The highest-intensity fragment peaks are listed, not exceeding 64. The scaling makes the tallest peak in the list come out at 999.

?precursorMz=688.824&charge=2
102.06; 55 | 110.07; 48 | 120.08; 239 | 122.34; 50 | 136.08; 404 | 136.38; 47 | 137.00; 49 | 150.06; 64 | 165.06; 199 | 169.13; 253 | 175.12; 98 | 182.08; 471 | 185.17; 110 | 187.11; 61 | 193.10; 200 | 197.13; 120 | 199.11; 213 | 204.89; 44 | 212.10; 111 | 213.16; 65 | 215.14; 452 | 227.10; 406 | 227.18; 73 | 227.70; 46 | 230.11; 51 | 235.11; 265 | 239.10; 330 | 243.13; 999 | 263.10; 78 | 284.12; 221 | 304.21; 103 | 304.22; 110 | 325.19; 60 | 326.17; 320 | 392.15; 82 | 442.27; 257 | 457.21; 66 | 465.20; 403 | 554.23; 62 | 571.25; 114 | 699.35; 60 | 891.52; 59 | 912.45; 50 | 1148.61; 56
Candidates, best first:
- LEVPVEMNPEGY (confidence 0.75)
Neutral mass: 1375.633 Da
Fragment ions:
- b2, 243.13
- y1, 182.08
- a2, 215.14
- PE internal, 227.10
- immonium Y, 136.08
- y4, 465.20
- y2, 239.10
- EVP internal, 326.17
- VP-CO internal, 169.13
- PEG internal, 284.12
- PE-CO internal, 199.11
- VP internal, 197.13
- PVEMN internal, 571.25
- NP internal, 212.10
- PVEM internal, 457.21
- immonium E, 102.06
- b8, 912.45

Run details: In terms of species, the sample is from Homo sapiens. Conditions of this sample: material: brain microvessels; extract: tryptic peptides (FASP). The enzyme used for digestion was trypsin. Setup: Q Exactive HF, HCD.